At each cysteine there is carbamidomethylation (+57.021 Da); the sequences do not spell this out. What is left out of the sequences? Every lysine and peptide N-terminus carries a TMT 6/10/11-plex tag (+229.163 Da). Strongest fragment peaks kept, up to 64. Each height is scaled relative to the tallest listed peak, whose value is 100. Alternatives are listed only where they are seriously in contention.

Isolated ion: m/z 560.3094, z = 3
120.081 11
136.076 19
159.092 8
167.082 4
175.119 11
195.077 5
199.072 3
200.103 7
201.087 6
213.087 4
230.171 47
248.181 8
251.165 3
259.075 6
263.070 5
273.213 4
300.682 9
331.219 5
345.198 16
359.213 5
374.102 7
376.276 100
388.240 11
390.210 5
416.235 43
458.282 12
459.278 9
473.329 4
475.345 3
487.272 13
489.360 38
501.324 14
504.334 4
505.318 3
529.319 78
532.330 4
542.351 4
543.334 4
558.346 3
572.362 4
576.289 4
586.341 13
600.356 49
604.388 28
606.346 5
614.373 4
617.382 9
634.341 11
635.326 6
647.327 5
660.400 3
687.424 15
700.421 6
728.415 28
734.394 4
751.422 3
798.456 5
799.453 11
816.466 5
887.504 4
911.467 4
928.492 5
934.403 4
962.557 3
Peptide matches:
1. DAIAQAEM(+15.99)DLK: 99%
Chemical formula: C66[13C]8H125N15[15N]2O24S | Calculated monoisotopic mass: 1677.9013 Da | Precursor mass error: +3.0 ppm | Share of listed intensity explained: 67% | Backbone bonds with an ion: 10 of 10 | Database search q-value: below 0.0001 | Protein match: Calcium uniporter protein, mitochondrial (Mcu, Q3UMR5) | Measured neutral mass: 1677.906 Da | Order not shown by the fragments: none
Identified fragments: int AQ at 200.103; int AE at 201.087; intact tag at 230.171; int M(+15.99)D at 263.070; b(1) at 345.198; y(1) at 376.276; a(2) at 388.240; b(2) at 416.235; y(2) at 489.360; a(3) at 501.324; b(3) at 529.319; a(4) at 572.362; b(4) at 600.356; y(3) at 604.388; y(4)-CH4SO at 687.424; a(5) at 700.421; b(5) at 728.415; y(4)-NH3 at 734.394; y(4) at 751.422; b(6) at 799.453; y(5)-CH4SO at 816.466; y(6)-CH4SO at 887.504; b(7)-NH3 at 911.467; b(7) at 928.492
Probably co-isolated: EQFLDGDAWTNR, 3+, precursor 560.95. Ions: y(1) at 175.119; y(3) at 390.210; b(2) at 487.272; y(4) at 576.289; b(3) at 634.341; y(5) at 647.327; y(8) at 934.403

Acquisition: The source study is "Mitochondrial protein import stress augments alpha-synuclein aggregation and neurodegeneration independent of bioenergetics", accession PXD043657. Organism: Mus musculus. Enzyme: trypsin. Acquisition was done on Orbitrap Fusion Lumos.